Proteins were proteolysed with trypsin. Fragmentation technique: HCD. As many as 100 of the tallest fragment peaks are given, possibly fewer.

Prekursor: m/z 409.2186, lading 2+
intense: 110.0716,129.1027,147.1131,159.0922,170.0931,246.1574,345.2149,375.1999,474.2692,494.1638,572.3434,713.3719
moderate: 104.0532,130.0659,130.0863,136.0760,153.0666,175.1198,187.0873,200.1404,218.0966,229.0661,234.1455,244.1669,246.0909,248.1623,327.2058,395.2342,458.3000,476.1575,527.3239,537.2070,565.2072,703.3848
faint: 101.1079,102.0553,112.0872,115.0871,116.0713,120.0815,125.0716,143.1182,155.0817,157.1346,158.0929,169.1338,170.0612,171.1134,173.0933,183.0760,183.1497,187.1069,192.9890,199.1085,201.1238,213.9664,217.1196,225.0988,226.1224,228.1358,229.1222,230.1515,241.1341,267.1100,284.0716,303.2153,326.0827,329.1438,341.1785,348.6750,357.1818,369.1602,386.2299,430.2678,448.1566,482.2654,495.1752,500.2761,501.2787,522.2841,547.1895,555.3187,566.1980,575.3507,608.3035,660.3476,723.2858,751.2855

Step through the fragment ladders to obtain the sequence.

Charge 2+ and m/z 409.2186 put the neutral mass of the precursor at 816.423 Da.

y series, read from the C-terminus, starting from water plus a proton (19.018):
y1 147.1131: +128.0953 = K
y2 248.1623: +101.0492 = T
y3 345.2149: +97.0526 = P
y4 458.3000: +113.0851 = L/I
y5 572.3434: +114.0434 = N
y6 703.3848: +131.0414 = M
How far from the last y ion to MH+? 114.05 = N

Matched peptide: NMNLPTK. Calculated mass: 816.416 Da. Caveat: nothing in these steps tells L from I.

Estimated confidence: very strong, 99%
Peak identities: imm K 101.11; imm M 104.05; y1-H2O 129.10; y1-NH3 130.09; y1 147.11; a2 218.10; b2-NH3 229.07; y2-H2O 230.15; b2 246.09; y2 248.16; y3-H2O 327.21; y3 345.21; y4 458.30; y5-NH3 555.32; y5 572.34; y6 703.38